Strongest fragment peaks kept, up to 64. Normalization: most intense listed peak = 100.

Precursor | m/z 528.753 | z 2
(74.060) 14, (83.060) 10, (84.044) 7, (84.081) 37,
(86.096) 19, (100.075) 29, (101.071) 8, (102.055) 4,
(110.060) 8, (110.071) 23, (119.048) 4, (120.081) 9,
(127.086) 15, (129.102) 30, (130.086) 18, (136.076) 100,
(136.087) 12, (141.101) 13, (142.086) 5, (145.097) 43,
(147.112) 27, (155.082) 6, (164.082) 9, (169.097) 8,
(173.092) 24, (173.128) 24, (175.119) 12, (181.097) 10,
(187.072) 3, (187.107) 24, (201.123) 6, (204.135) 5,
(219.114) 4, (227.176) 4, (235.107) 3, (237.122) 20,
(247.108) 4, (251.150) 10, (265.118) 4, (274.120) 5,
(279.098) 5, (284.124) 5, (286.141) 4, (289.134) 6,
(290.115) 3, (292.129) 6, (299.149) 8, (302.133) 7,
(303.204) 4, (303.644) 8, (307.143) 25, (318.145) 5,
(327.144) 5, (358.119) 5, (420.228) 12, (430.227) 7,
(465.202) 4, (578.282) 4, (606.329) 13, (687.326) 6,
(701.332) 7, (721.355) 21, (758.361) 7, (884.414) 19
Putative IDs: {"ATYDK[Carboxymethyl]LC[Carbamidomethyl]K": "75%"}
Neutral mass: 1055.491 Da
Annotation:
Imm-Y	136.076
a2	145.097
Imm-K-NH3	84.081
y1-H2O	129.102
y1	147.112
y2	307.143
b2	173.092
y5	721.355
internal-TY-CO	237.122
y6	884.414
Imm-L/I	86.096
y1-NH3	130.086
Imm-T	74.060
y4	606.329
y3	420.228
internal-DK[Carboxymethyl]	302.133
y2-H2O	289.134
b2-H2O	155.082
b3-H2O	318.145
internal-LC[Carbamidomethyl]	274.120
internal-YD	279.098
internal-YDK[Carboxymethyl]L	578.282
internal-TY	265.118
internal-TY-H2O	247.108
y2-NH3	290.115

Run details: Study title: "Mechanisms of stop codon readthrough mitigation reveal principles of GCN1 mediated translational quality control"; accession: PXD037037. Species in the dataset: Caenorhabditis elegans and Homo sapiens. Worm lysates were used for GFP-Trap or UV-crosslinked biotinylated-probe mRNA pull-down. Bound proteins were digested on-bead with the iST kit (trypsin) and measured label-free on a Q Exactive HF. Peptides were generated by digestion with trypsin. The instrument in this experiment was Q Exactive HF; ions were fragmented by HCD.